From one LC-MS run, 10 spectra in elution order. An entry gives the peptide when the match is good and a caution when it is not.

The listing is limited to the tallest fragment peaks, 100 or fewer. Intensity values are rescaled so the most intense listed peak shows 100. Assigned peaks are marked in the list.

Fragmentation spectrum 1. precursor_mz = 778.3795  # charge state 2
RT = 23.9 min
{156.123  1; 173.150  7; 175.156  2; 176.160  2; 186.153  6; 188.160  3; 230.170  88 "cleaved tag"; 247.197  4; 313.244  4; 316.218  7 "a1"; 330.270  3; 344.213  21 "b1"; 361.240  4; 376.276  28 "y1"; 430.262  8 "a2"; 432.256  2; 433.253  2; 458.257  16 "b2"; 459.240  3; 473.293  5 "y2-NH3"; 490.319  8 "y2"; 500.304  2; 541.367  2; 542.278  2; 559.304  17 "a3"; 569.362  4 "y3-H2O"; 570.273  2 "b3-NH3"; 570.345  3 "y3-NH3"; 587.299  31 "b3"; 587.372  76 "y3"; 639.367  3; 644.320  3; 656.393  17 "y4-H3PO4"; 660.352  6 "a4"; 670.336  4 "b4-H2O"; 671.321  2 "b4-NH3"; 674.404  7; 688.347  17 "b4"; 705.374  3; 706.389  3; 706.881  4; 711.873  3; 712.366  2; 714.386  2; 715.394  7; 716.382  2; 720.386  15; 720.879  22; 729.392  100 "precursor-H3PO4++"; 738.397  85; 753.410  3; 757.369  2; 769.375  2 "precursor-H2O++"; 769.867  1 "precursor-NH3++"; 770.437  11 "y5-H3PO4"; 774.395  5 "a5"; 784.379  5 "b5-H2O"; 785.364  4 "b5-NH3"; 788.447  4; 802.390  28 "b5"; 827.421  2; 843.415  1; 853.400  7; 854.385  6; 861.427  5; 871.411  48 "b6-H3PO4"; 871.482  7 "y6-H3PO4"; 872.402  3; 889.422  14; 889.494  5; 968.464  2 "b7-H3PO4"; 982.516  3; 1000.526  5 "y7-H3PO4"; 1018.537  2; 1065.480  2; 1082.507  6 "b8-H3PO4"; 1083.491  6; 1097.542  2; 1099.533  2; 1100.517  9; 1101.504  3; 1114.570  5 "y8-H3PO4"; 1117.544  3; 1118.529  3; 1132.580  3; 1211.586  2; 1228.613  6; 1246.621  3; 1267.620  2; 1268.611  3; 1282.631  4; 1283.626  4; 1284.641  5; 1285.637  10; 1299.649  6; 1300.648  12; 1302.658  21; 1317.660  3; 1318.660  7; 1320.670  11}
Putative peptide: [TMT6plex]-NNETNS[Phospho]PNK[TMT6plex] [99%]
Taxon: Plasmodium falciparum
Precursor neutral mass: 1554.744 Da

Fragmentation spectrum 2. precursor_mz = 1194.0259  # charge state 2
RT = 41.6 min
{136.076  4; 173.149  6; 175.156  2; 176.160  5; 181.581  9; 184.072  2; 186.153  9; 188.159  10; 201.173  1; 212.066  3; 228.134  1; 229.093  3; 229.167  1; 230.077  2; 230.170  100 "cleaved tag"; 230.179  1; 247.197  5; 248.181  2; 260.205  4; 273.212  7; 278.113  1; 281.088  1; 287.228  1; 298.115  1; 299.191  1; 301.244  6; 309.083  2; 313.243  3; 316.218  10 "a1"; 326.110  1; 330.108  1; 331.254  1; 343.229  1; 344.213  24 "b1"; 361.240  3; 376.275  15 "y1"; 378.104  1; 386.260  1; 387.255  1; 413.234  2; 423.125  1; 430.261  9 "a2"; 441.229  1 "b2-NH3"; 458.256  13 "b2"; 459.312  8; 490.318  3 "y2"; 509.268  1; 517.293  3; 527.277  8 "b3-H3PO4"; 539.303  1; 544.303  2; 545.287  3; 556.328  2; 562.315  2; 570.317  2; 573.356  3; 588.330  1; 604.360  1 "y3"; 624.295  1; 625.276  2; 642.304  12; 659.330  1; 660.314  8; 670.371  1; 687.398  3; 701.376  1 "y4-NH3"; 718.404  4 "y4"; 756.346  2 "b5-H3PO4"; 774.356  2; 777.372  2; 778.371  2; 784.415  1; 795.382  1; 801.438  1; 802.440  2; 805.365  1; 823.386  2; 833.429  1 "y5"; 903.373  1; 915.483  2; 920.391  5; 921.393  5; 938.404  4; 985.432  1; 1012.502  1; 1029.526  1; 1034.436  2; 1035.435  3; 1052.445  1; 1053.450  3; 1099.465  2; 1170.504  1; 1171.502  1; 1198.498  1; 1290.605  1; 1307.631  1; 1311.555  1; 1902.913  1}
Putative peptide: [TMT6plex]-NNS[Phospho]NDNNNINMDNNNK[TMT6plex] [95%]
Taxon: Plasmodium falciparum
Precursor neutral mass: 2386.037 Da

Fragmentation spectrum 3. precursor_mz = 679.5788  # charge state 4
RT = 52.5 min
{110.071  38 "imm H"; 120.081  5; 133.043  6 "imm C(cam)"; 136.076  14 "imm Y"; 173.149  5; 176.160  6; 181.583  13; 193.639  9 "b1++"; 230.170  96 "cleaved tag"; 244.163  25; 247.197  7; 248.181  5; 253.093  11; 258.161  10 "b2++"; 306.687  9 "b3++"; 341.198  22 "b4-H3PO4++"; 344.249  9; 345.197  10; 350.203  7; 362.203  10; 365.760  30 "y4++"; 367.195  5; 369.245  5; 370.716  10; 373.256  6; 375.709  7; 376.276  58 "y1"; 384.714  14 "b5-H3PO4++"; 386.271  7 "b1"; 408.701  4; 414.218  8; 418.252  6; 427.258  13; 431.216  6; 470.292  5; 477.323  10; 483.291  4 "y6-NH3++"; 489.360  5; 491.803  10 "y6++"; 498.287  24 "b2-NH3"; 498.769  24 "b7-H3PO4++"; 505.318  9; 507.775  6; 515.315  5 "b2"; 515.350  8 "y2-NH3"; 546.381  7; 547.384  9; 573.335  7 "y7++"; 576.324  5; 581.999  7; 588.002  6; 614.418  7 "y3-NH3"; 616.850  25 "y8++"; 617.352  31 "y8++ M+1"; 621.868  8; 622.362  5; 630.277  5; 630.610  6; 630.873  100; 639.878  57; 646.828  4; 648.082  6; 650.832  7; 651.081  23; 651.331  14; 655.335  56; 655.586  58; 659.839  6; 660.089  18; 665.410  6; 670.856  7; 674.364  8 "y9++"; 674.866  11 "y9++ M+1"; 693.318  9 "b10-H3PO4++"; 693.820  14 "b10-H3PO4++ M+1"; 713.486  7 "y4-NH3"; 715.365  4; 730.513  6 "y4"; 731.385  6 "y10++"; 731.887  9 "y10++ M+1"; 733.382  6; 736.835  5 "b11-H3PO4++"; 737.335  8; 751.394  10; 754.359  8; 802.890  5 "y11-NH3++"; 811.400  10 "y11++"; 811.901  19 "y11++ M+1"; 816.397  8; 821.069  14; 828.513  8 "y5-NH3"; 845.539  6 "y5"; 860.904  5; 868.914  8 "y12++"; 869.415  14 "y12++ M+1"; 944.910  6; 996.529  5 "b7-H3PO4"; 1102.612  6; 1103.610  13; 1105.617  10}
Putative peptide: [TMT6plex]-REPS[Phospho]SIDC[Carbamidomethyl]NDSYHDVVRK[TMT6plex] [75%]; else [TMT6plex]-REPSS[Phospho]IDC[Carbamidomethyl]NDSYHDVVRK[TMT6plex] [20%]
Taxon: Plasmodium falciparum
Precursor neutral mass: 2714.286 Da

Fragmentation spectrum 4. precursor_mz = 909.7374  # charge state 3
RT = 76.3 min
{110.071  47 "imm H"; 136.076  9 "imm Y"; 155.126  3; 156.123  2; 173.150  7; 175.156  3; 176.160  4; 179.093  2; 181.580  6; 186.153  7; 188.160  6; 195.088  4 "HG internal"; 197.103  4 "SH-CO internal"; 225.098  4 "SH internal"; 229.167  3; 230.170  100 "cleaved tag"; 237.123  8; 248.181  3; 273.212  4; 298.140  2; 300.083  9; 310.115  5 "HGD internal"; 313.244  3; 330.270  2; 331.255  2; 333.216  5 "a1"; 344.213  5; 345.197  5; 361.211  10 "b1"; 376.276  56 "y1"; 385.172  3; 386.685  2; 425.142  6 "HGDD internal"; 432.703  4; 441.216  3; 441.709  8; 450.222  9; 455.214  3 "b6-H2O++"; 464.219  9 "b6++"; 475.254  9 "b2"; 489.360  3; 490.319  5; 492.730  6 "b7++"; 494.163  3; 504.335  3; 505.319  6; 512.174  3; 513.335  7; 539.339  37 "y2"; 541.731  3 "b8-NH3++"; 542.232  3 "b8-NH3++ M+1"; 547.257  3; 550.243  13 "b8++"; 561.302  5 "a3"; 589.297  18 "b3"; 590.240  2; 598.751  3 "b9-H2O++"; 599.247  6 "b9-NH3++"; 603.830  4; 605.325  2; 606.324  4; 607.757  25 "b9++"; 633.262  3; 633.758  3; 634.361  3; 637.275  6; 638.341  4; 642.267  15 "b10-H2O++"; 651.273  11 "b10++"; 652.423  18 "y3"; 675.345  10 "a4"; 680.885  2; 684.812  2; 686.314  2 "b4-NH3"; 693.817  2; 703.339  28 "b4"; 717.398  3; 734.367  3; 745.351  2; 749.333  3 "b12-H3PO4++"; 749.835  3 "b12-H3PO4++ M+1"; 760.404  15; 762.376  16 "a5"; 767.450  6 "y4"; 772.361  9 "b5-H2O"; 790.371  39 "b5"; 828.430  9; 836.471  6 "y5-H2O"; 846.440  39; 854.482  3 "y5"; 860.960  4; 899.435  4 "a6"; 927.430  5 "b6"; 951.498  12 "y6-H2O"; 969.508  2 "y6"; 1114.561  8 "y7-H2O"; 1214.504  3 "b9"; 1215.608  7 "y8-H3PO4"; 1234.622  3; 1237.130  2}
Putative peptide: [TMT6plex]-MNNNSHGDDSIT[Phospho]YDSDIYK[TMT6plex] [55%]; else [TMT6plex]-MNNNSHGDDS[Phospho]ITYDSDIYK[TMT6plex] [20%]; else [TMT6plex]-MNNNSHGDDSITYDS[Phospho]DIYK[TMT6plex] [20%]
Taxon: Plasmodium falciparum
Precursor neutral mass: 2726.190 Da

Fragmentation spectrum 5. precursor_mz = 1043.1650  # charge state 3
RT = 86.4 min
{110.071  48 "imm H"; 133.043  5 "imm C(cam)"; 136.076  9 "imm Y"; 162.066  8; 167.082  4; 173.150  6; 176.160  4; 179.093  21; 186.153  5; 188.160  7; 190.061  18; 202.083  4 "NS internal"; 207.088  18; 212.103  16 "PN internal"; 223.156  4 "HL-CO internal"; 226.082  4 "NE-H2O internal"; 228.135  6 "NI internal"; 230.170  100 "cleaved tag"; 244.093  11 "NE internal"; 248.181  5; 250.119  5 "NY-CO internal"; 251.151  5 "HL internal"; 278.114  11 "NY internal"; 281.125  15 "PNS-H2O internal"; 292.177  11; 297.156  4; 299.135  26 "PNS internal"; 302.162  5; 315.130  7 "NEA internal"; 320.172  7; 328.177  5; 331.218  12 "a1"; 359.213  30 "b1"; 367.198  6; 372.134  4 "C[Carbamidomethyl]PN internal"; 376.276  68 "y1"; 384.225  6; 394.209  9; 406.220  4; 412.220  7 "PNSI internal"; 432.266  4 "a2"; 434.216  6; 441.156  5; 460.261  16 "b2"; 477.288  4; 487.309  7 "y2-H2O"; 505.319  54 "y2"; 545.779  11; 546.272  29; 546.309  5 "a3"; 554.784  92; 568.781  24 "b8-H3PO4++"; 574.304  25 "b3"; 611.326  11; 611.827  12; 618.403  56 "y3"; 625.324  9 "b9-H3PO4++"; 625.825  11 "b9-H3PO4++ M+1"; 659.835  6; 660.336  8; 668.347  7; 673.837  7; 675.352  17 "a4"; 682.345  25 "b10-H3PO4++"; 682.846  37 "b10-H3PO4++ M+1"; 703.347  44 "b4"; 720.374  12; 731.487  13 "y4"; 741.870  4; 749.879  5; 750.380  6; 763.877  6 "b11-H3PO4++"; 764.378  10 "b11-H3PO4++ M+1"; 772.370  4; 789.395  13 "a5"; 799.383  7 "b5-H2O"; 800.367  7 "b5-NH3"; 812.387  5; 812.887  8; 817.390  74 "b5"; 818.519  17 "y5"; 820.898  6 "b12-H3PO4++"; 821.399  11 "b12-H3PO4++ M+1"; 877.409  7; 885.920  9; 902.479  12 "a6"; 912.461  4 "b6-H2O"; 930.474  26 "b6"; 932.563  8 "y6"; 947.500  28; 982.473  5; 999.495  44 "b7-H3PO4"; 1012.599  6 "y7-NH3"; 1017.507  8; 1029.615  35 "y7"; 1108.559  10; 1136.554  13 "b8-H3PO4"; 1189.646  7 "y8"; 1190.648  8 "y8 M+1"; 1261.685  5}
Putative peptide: [TMT6plex]-ETNENIS[Phospho]HLNYNEAC[Carbamidomethyl]PNSIIEK[TMT6plex] [99%]
Taxon: Plasmodium falciparum
Precursor neutral mass: 3126.473 Da

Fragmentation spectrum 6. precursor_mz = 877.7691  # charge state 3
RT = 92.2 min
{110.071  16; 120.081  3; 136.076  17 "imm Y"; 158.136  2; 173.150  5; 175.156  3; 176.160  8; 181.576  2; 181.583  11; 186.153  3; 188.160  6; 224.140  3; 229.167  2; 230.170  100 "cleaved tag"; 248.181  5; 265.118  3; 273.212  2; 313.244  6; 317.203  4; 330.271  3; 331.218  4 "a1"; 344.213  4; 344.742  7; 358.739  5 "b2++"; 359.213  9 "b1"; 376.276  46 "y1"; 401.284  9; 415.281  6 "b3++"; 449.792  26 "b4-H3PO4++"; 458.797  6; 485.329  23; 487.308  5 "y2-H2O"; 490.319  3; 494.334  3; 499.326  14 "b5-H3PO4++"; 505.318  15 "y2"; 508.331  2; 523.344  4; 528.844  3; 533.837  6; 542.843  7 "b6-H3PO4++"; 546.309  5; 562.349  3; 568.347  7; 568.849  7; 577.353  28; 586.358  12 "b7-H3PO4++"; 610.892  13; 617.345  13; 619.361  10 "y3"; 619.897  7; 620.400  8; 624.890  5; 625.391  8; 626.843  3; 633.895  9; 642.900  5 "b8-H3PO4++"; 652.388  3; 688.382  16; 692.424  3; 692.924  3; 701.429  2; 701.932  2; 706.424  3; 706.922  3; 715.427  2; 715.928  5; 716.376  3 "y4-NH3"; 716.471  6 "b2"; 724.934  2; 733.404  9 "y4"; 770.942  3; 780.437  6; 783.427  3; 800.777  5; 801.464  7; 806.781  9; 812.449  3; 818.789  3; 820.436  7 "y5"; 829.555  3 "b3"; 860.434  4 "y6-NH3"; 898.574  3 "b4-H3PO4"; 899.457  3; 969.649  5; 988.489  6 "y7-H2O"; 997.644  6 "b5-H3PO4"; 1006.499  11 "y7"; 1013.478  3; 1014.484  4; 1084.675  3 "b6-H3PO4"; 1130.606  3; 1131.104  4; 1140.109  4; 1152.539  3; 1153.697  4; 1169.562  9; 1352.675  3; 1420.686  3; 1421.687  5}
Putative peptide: [TMT6plex]-EK[TMT6plex]LS[Phospho]VSSIY[Phospho]EGSNNEK[TMT6plex] [50%]; else [TMT6plex]-EK[TMT6plex]LS[Phospho]VSS[Phospho]IYEGSNNEK[TMT6plex] [25%]; else [TMT6plex]-EK[TMT6plex]LSVS[Phospho]SIY[Phospho]EGSNNEK[TMT6plex] [10%]; else [TMT6plex]-EK[TMT6plex]LSVS[Phospho]S[Phospho]IYEGSNNEK[TMT6plex] [5%]
Taxon: Plasmodium falciparum
Precursor neutral mass: 2630.285 Da

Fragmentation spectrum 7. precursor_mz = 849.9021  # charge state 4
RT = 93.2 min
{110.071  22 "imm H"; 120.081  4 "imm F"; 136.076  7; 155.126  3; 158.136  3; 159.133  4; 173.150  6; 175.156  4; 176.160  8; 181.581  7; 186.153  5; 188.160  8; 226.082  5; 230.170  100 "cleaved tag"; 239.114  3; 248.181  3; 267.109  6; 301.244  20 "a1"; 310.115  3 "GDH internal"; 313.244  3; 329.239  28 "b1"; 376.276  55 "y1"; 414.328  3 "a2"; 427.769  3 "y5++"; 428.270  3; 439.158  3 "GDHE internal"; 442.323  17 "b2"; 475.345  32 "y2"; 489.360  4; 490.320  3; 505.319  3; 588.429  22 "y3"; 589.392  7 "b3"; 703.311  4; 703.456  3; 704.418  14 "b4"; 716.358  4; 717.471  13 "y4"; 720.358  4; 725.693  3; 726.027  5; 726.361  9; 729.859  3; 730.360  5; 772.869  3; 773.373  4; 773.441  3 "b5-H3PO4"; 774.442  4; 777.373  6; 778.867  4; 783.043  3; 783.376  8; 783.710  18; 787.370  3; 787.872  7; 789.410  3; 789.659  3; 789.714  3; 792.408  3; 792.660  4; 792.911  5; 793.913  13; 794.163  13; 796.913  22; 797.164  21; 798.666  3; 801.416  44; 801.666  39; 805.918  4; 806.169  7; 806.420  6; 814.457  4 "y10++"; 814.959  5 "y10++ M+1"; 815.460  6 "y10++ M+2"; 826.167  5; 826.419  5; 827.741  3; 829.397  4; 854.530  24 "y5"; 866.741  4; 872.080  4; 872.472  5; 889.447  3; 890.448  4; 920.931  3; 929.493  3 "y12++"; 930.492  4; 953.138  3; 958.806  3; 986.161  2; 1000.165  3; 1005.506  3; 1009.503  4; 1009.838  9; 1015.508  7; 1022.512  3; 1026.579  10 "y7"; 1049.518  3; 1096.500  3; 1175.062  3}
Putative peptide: [TMT6plex]-VLFDS[Phospho]S[Phospho]SEREDDEK[TMT6plex]DGDHEIVK[TMT6plex] [40%]; else [TMT6plex]-VLFDS[Phospho]SS[Phospho]EREDDEK[TMT6plex]DGDHEIVK[TMT6plex] [35%]; else [TMT6plex]-VLFDSS[Phospho]S[Phospho]EREDDEK[TMT6plex]DGDHEIVK[TMT6plex] [25%]
Taxon: Plasmodium falciparum
Precursor neutral mass: 3395.579 Da

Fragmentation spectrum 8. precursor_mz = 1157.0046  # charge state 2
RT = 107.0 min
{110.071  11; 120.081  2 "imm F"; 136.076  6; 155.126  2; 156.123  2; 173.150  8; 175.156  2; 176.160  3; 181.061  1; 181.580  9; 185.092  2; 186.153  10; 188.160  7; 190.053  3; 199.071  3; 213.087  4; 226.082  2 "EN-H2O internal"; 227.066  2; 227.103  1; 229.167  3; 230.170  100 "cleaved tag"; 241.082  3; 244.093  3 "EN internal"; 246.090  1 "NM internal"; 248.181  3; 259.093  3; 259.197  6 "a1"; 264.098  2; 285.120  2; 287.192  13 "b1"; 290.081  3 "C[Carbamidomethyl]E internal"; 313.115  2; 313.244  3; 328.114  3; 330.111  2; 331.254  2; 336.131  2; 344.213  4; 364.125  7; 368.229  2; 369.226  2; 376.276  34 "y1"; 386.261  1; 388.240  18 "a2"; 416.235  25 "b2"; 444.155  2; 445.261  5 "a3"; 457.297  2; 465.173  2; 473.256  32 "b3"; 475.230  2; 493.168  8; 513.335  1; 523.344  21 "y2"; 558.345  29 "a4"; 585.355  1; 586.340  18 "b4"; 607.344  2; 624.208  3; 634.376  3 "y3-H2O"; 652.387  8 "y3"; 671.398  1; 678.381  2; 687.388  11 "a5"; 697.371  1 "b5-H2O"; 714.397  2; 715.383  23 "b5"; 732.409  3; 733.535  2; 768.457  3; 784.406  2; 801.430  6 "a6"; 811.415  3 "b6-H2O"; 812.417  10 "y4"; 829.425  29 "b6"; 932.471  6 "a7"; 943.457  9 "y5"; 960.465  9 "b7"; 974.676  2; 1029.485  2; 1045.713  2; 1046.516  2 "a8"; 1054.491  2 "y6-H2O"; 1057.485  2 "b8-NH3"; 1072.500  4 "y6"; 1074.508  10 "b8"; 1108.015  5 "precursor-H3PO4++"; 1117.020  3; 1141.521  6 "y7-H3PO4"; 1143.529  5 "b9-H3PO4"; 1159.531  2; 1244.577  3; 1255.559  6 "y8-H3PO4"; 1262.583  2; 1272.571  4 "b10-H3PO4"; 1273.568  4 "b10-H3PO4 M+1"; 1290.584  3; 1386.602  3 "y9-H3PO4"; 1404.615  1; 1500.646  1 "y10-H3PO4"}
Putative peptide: [TMT6plex]-GEGLENMNS[Phospho]EMC[Carbamidomethyl]EFK[TMT6plex] [99%]
Taxon: Plasmodium falciparum
Precursor neutral mass: 2311.995 Da

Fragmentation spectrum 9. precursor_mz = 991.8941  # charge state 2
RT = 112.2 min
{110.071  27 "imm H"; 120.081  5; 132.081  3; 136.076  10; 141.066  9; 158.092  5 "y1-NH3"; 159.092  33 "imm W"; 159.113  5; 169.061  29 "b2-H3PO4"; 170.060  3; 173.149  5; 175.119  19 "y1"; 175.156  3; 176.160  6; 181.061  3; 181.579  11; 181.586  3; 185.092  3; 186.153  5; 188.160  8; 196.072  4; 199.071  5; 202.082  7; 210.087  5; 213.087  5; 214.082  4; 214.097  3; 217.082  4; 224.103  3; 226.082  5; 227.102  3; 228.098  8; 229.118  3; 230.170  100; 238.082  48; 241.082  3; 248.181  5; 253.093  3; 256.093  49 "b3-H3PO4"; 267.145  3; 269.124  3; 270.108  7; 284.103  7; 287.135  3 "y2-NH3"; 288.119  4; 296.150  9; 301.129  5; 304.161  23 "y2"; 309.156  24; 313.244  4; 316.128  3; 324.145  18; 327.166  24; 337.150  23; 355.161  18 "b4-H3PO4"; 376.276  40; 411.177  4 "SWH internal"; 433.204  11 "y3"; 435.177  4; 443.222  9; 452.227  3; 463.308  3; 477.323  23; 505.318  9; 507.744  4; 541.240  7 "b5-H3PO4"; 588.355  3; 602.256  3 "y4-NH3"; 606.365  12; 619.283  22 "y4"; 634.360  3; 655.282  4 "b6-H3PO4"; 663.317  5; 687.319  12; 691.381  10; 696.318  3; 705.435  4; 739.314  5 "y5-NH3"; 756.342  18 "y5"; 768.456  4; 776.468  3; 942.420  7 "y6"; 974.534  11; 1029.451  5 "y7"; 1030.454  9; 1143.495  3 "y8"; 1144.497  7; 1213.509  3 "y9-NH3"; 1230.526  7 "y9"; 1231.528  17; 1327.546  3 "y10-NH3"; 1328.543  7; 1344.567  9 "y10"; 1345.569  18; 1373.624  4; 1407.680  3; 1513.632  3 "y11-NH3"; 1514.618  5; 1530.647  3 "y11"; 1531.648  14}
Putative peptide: [Acetyl]-S[Phospho]GSVWNSNSWHWEER [60%]; else [Acetyl]-SGS[Phospho]VWNSNSWHWEER [40%]
Taxon: Plasmodium falciparum
Precursor neutral mass: 1981.774 Da

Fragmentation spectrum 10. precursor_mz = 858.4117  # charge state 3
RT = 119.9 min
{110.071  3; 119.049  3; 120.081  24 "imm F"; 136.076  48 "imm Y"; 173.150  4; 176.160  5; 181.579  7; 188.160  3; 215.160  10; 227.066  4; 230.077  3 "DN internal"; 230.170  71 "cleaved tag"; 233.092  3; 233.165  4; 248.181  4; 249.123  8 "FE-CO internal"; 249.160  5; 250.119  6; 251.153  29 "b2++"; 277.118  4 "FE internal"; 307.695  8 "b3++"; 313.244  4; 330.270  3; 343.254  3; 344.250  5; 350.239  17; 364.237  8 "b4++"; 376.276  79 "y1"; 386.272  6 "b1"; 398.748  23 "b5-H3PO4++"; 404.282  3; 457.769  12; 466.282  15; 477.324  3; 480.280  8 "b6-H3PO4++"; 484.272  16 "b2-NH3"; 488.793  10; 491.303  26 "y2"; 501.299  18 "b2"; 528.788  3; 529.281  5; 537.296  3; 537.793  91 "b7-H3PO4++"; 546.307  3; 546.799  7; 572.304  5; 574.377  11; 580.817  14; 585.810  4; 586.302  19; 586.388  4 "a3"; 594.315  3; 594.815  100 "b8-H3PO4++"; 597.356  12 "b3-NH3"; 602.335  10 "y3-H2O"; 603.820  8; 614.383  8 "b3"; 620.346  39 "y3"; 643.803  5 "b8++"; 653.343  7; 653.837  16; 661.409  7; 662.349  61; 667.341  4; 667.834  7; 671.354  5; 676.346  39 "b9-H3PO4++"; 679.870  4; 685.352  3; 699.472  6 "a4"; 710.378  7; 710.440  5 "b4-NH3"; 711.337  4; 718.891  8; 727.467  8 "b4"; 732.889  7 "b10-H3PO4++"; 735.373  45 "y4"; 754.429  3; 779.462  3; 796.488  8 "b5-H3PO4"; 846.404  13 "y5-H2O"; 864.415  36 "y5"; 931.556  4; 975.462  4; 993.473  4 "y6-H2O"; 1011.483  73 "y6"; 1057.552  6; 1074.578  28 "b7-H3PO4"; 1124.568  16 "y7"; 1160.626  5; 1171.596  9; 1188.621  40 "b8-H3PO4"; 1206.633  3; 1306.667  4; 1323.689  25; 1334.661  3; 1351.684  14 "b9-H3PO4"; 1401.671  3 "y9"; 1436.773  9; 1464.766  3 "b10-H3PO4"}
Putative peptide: [TMT6plex]-RDIIS[Phospho]YDNYIFEDEDK[TMT6plex] [99%]
Taxon: Plasmodium falciparum
Precursor neutral mass: 2572.213 Da

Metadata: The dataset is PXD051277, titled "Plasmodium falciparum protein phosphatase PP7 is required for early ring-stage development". Material from Plasmodium falciparum 3D7 was analysed. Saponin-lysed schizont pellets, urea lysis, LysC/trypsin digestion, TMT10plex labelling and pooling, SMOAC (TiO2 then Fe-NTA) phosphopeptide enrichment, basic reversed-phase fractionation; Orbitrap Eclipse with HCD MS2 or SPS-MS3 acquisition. Experimental condition: strain: 3D7 DiCre PP7-HA:loxP; material: schizonts (saponin-lysed parasite pellet); medium: RPMI 1640 with Albumax II in human erythrocytes; extract: SMOAC phosphopeptide enrichment, basic reversed-phase fractionation; tmt channels: vehicle (DMSO) vs rapamycin-induced PP7 disruption, 5 each; fraction: fraction 4. Enzymatic digestion was performed using trypsin. Instrument = Orbitrap Eclipse; fragmentation = HCD.